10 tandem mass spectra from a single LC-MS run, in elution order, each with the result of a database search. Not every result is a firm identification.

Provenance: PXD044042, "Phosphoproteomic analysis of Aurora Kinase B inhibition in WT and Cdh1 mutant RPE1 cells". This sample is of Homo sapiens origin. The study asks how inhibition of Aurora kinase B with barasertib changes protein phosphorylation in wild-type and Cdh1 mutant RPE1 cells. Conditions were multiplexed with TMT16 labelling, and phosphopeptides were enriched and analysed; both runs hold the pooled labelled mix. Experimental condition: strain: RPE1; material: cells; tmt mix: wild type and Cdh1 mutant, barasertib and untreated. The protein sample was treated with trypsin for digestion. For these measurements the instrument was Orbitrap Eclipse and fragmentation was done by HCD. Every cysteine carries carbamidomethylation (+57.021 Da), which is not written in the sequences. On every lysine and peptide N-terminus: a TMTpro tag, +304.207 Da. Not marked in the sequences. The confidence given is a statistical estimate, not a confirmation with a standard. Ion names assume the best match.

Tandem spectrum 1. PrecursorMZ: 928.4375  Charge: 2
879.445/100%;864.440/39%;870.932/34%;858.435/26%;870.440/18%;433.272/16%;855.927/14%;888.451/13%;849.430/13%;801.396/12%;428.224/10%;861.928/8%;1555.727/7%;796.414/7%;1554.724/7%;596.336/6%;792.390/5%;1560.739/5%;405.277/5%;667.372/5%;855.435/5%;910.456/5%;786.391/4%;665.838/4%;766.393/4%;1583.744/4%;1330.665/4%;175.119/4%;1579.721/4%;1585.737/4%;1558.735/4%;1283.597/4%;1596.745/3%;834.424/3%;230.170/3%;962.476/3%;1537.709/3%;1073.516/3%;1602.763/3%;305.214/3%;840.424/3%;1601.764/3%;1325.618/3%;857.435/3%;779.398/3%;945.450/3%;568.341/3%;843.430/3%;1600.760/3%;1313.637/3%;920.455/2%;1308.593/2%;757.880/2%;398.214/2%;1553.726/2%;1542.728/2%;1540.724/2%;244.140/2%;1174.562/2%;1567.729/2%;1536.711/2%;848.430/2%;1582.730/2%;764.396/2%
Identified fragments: 175.12 [y1 +R] | 433.27 [b1 +Q] | 596.34 [b2 +Y] | 667.37 [b3 +A] | 796.41 [b4 +E] | 910.46 [b5 +N] | 1073.52 [b6 +Y] | 1174.56 [b7 +T] | 1330.67 [b8 +R] | 665.84 [b8^2] | 757.88 [b10^2 +PS] | 244.14 [y2-98] | 428.22 [y4-98] | 848.43 [y7-98] | 962.48 [y8-98] | 1325.62 [y11-98] | 1313.64 [b8-17] | 792.39 [b11-98^2] | 405.28 [a1] | 568.34 [a2] | 879.45 [parent-98^2] | 305.21 [tag ion]
Proposed peptide: QYAENYTRPSS[+79.9663]R (0.95)

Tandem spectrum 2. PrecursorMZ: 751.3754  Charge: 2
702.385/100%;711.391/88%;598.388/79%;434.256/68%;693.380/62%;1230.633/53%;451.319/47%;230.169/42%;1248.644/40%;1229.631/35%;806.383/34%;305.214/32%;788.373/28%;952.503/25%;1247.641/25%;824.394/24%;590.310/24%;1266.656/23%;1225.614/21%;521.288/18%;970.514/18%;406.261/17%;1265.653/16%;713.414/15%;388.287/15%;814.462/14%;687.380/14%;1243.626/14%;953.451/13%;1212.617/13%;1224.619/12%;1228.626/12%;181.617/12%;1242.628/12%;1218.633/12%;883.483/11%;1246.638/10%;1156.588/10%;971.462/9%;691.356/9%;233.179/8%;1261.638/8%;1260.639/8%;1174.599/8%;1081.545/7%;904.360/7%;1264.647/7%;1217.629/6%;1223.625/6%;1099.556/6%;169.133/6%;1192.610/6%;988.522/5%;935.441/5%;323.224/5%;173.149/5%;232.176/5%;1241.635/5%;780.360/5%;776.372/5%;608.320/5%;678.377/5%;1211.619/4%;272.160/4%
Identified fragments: 451.32 [y1 +K] | 598.39 [y2 +F] | 713.41 [y3 +D] | 814.46 [y4 +T] | 434.26 [b1 +E] | 521.29 [b2 +S] | 904.36 [b5 +S[+79.9663]TD] | 883.48 [y5-98] | 970.51 [y6-98] | 590.31 [b3-98] | 691.36 [b4-98] | 806.38 [b5-98] | 953.45 [b6-98] | 406.26 [a1] | 702.39 [parent-98^2] | 305.21 [tag ion]
Proposed peptide: ESS[+79.9663]TDFK (0.80) / ESST[+79.9663]DFK (0.20)

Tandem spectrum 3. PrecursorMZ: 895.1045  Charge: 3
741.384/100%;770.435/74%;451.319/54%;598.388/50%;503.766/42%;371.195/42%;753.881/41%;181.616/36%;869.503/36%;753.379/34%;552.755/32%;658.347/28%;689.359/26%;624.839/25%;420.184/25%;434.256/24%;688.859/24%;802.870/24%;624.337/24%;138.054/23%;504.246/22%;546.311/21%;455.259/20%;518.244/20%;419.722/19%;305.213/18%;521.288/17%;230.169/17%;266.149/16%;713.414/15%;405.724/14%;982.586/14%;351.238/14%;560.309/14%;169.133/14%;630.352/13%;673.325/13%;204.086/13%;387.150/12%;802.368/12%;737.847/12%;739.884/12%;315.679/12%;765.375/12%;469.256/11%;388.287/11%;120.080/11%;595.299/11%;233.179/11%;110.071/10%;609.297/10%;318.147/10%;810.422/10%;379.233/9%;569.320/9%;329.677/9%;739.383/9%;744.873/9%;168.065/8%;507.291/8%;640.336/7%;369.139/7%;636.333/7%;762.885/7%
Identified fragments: 451.32 [y1 +K] | 598.39 [y2 +F] | 713.41 [y3 +D] | 770.44 [y4 +G] | 869.50 [y5 +V] | 982.59 [y6 +I] | 434.26 [b1 +E] | 521.29 [b2 +S] | 658.35 [b3 +H] | 329.68 [b3^2] | 420.18 [b4^2 +T[+79.9663]] | 518.24 [b6^2 +PV] | 640.34 [b3-18] | 741.38 [b4-98] | 371.20 [b4-98^2] | 419.72 [b5-98^2] | 469.26 [b6-98^2] | 552.76 [b7-98^2] | 609.30 [b8-98^2] | 673.33 [b9-98^2] | 737.85 [b10-98^2] | 802.37 [b11-98^2] | 630.35 [a3] | 369.14 [QEE-18 internal] | 387.15 [QEE internal] | 110.07 [H immonium] | 120.08 [F immonium] | 305.21 [tag ion]
Proposed peptide: ESHT[+79.9663]PVS[+79.9663]IQEEIVGDFK (0.99)

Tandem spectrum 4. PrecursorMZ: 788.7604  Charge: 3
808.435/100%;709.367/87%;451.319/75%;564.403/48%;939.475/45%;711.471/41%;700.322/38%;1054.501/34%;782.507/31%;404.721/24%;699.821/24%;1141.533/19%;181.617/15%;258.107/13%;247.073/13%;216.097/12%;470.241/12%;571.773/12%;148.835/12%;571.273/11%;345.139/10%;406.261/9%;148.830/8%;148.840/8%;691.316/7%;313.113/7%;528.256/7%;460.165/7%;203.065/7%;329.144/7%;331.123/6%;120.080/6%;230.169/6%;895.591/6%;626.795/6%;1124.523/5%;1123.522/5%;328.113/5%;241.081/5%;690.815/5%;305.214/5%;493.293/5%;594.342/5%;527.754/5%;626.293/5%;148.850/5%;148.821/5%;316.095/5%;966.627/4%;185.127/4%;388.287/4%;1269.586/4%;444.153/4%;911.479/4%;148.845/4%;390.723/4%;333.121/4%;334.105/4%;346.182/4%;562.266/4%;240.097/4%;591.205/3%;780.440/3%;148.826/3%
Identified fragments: 451.32 [y1 +K] | 564.40 [y2 +L] | 711.47 [y3 +F] | 782.51 [y4 +A] | 895.59 [y5 +L] | 966.63 [y6 +A] | 406.26 [b1 +T] | 493.29 [b2 +S] | 594.34 [b3 +T] | 709.37 [b4 +D] | 808.44 [b5 +V] | 939.48 [b6 +M] | 1054.50 [b7 +D] | 1141.53 [b8 +S] | 1269.59 [b9 +Q] | 1123.52 [b8-18] | 780.44 [a5] | 911.48 [a6] | 185.13 [AL internal] | 203.07 [DS internal] | 216.10 [SQ internal] | 240.10 [QE-18 internal] | 247.07 [MD internal] | 258.11 [QE internal] | 313.11 [DSQ-18 internal] | 316.10 [MDS-18 internal] | 329.14 [QEA internal] | 331.12 [DSQ internal] | 334.11 [MDS internal] | 345.14 [SQE internal] | 460.17 [DSQE internal] | 120.08 [F immonium] | 305.21 [tag ion] | 1124.52 [b8-18 M+1]
Proposed peptide: TSTDVMDSQEALAFLK (0.99)

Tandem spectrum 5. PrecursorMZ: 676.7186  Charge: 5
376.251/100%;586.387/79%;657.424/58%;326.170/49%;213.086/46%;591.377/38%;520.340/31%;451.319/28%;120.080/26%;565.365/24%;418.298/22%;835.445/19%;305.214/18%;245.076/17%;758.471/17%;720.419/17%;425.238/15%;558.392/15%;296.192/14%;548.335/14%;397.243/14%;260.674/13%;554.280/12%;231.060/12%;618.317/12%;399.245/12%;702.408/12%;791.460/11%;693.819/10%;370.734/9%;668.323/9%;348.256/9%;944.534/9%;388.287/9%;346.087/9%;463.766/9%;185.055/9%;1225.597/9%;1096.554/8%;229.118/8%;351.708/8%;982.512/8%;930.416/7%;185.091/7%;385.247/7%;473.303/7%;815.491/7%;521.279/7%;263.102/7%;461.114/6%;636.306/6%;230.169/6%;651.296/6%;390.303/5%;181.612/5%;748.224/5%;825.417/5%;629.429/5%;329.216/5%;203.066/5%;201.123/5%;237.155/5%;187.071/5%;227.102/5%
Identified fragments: 451.32 [y1 +K] | 618.32 [y2 +S[+79.9663]] | 376.25 [b1 +A] | 473.30 [b2 +P] | 586.39 [b3 +L] | 657.42 [b4 +A] | 758.47 [b5 +T] | 815.49 [b6 +G] | 944.53 [b7 +E] | 520.34 [y2-98] | 260.67 [y2-98^2] | 591.38 [y3-98] | 296.19 [y3-98^2] | 720.42 [y4-98] | 835.45 [y5-98] | 982.51 [y6-98] | 1096.55 [y7-98] | 1225.60 [y8-98] | 825.42 [y12-98^2] | 348.26 [a1] | 558.39 [a3] | 629.43 [a4] | 185.09 [PD-28 internal] | 187.07 [GE internal] | 201.12 [EV-28 internal] | 203.07 [DD-28 internal] | 213.09 [PD internal] | 229.12 [EV internal] | 231.06 [DD internal] | 245.08 [ED internal] | 263.10 [FD internal] | 326.17 [EVP internal] | 346.09 [DDD internal] | 425.24 [VPDL internal] | 461.11 [DDDD internal] | 554.28 [PDLVE internal] | 668.32 [PDLVEN internal] | 120.08 [F immonium] | 305.21 [tag ion]
Proposed peptide: APLATGEDDDDEVPDLVENFDEAS[+79.9663]K (0.99)

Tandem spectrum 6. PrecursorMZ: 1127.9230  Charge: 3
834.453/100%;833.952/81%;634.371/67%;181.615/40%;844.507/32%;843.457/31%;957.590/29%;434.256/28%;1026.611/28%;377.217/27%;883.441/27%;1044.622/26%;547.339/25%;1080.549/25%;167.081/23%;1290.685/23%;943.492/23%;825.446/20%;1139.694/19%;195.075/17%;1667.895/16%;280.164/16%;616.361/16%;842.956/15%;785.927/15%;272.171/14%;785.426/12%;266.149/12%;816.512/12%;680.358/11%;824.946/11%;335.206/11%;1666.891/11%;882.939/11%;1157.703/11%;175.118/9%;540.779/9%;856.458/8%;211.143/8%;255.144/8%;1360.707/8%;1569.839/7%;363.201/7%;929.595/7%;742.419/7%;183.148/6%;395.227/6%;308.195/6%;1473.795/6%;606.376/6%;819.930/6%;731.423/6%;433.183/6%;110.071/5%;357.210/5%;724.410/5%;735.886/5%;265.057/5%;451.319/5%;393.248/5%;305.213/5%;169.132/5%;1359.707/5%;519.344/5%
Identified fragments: 175.12 [y1 +R] | 272.17 [y2 +P] | 742.42 [y6] | 856.46 [y7 +N] | 943.49 [y8 +S] | 1080.55 [y9 +H] | 540.78 [y9^2] | 1290.69 [y11 +PI] | 882.94 [y15^2] | 434.26 [b1 +E] | 547.34 [b2 +L] | 634.37 [b3 +S] | 731.42 [b4 +P] | 844.51 [b5 +L] | 957.59 [b6 +I] | 1044.62 [b7 +S] | 1157.70 [b8 +L] | 255.14 [y2-17] | 724.41 [y6-18] | 363.20 [y6-17^2] | 1359.71 [y12-98] | 680.36 [y12-98^2] | 1569.84 [y14-98] | 785.43 [y14-98^2] | 1666.89 [y15-98] | 833.95 [y15-98^2] | 616.36 [b3-18] | 1026.61 [b7-18] | 1139.69 [b8-18] | 519.34 [a2] | 606.38 [a3] | 816.51 [a5] | 929.60 [a6] | 183.15 [PL-28 internal] | 211.14 [PL internal] | 265.06 [PS[+79.9663] internal] | 308.20 [PPL internal] | 110.07 [H immonium] | 305.21 [tag ion] | 785.93 [y14-98^2 M+1] | 834.45 [y15-98^2 M+1] | 1360.71 [y12-98 M+1] | 1667.90 [y15-98 M+1]
Proposed peptide: ELSPLISLPS[+79.9663]PVPPLS[+79.9663]PIHSNQQTLPR (0.99)

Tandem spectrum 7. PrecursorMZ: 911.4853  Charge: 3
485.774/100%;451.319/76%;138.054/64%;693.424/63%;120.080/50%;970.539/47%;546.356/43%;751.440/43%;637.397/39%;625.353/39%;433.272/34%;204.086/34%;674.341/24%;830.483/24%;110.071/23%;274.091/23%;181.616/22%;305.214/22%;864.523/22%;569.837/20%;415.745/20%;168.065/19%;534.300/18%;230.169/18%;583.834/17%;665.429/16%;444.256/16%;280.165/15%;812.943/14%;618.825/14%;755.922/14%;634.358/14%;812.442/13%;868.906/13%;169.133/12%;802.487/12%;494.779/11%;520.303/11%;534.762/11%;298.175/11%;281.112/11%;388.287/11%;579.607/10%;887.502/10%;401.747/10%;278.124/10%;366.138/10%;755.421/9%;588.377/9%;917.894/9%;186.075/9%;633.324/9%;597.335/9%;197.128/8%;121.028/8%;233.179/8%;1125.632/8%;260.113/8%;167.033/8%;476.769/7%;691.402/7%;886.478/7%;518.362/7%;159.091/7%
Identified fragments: 451.32 [y1 +K] | 637.40 [y2 +W] | 751.44 [y3 +N] | 864.52 [y4 +L] | 1125.63 [y6 +NF] | 433.27 [b1 +Q] | 546.36 [b2 +L] | 693.42 [b3 +F] | 830.48 [b4 +H] | 415.75 [b4^2] | 887.50 [b5 +G] | 444.26 [b5^2] | 534.76 [b6^2 +T[+79.9663]] | 970.54 [b6-98] | 485.77 [b6-98^2] | 534.30 [b7-98^2] | 583.83 [b8-98^2] | 634.36 [b9-98^2] | 674.34 [b9-18^2] | 755.42 [b11-98^2] | 812.44 [b12-98^2] | 518.36 [a2] | 665.43 [a3] | 802.49 [a4] | 169.13 [PV-28 internal] | 197.13 [PV internal] | 280.17 [PVT-18 internal] | 298.18 [PVT internal] | 110.07 [H immonium] | 120.08 [F immonium] | 159.09 [W immonium] | 305.21 [tag ion] | 755.92 [b11-98^2 M+1] | 812.94 [b12-98^2 M+1]
Proposed peptide: QLFHGT[+79.9663]PVTIENFLNWK (0.99)

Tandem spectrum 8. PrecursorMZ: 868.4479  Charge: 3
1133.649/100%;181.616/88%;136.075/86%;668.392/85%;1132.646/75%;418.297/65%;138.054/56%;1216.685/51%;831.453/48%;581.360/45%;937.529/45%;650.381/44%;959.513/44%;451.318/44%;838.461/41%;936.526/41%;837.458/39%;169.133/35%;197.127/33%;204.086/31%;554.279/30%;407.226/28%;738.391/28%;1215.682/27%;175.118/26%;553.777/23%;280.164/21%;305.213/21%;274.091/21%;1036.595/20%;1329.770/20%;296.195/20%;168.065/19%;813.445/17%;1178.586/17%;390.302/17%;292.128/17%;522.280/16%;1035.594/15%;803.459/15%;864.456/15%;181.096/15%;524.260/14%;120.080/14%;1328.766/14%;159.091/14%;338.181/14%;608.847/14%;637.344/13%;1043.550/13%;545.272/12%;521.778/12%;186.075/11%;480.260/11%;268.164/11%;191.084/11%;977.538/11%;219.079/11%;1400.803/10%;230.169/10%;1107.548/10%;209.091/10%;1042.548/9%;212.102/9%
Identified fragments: 175.12 [y1 +R] | 338.18 [y2 +Y] | 524.26 [y3 +W] | 637.34 [y4 +L] | 738.39 [y5 +T] | 837.46 [y6 +V] | 936.53 [y7 +V] | 1035.59 [y8 +V] | 1132.65 [y9 +P] | 418.30 [b1 +I] | 581.36 [b2 +Y] | 668.39 [b3 +S] | 831.45 [b4 +Y] | 959.51 [b5 +Q] | 1215.68 [y10-98] | 1328.77 [y11-98] | 650.38 [b3-18] | 813.45 [b4-18] | 1042.55 [b6-64] | 390.30 [a1] | 803.46 [a4] | 169.13 [PV-28 internal] | 191.08 [M[+15.9949]A-28 internal] | 197.13 [PV internal] | 219.08 [M[+15.9949]A internal] | 292.13 [YQ internal] | 296.20 [PVV internal] | 136.08 [Y immonium] | 159.09 [W immonium] | 305.21 [tag ion] | 838.46 [y6 M+1] | 937.53 [y7 M+1] | 1133.65 [y9 M+1] | 1329.77 [y11-98 M+1]
Proposed peptide: IYSYQM[+15.9949]ALT[+79.9663]PVVVTLWYR (0.99)

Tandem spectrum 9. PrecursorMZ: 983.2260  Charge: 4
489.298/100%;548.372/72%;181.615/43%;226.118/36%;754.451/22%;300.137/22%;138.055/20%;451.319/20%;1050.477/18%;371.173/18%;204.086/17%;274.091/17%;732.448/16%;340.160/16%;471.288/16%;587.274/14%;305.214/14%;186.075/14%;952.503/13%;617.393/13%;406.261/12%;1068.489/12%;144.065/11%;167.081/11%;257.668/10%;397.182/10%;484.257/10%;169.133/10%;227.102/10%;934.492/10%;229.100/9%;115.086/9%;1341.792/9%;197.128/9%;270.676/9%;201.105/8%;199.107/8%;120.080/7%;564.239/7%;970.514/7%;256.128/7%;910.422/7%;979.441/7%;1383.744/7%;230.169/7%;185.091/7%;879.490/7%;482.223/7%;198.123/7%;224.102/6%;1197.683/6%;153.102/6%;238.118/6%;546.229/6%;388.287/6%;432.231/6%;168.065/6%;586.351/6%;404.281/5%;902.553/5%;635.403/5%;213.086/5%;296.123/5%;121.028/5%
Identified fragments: 451.32 [y1 +K] | 548.37 [y2 +P] | 406.26 [b1 +T] | 587.27 [b2 +T[+79.9663]] | 910.42 [b5 +PPE] | 1068.49 [b7 +SA] | 617.39 [y3-98] | 754.45 [y4-98] | 1197.68 [y9-98] | 1383.74 [y11-98] | 489.30 [b2-98] | 586.35 [b3-98] | 979.44 [b6-18] | 970.51 [b7-98] | 1050.48 [b7-18] | 238.12 [SAP-18 internal] | 256.13 [SAP internal] | 300.14 [PMA internal] | 340.16 [PQN internal] | 371.17 [PMAA internal] | 397.18 [PQNG internal] | 482.22 [PPESA internal] | 484.26 [PMAAL internal] | 305.21 [tag ion]
Proposed peptide: TT[+79.9663]PPESAPQNGPSPMAALMSVADTLGTAHS[+79.9663]PK (0.85)

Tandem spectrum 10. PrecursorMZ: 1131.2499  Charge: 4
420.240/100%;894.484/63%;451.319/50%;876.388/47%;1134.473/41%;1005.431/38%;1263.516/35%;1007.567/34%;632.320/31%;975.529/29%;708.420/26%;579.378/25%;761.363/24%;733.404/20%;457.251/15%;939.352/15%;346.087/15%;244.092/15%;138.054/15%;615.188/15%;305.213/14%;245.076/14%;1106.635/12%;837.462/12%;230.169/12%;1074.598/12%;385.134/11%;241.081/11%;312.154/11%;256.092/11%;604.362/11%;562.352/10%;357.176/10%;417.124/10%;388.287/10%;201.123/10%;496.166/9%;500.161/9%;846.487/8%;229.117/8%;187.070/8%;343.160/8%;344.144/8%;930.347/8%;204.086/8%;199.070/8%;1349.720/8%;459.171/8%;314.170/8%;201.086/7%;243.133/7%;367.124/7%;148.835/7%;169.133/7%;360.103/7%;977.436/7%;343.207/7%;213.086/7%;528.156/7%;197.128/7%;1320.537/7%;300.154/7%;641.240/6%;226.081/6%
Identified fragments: 451.32 [y1 +K] | 579.38 [y2 +Q] | 708.42 [y3 +E] | 837.46 [y4 +E] | 894.48 [y5 +G] | 1007.57 [y6 +L] | 1106.64 [y7 +V] | 1349.72 [y9 +NE] | 420.24 [b1 +D] | 632.32 [b3 +PD] | 761.36 [b4 +E] | 876.39 [b5 +D] | 1005.43 [b6 +E] | 1134.47 [b7 +E] | 1263.52 [b8 +E] | 1320.54 [b9 +G] | 562.35 [y2-17] | 977.44 [a6] | 187.07 [EG internal] | 201.09 [EA internal] | 201.12 [DL-28 internal] | 213.09 [PD internal] | 226.08 [NE-18 internal] | 229.12 [DL internal] | 243.13 [LE internal] | 244.09 [NE internal] | 245.08 [DE internal] | 300.15 [LGE internal] | 314.17 [LEA internal] | 343.16 [NEV internal] | 344.14 [DDL internal] | 346.09 [DDD internal] | 357.18 [ELN internal] | 360.10 [DED internal] | 417.12 [ADDD internal] | 459.17 [DDDL internal] | 305.21 [tag ion]
Proposed peptide: DPDEDEEEGT[+79.9663]DEDDLEADDDLLAELNEVLGEEQK (0.90)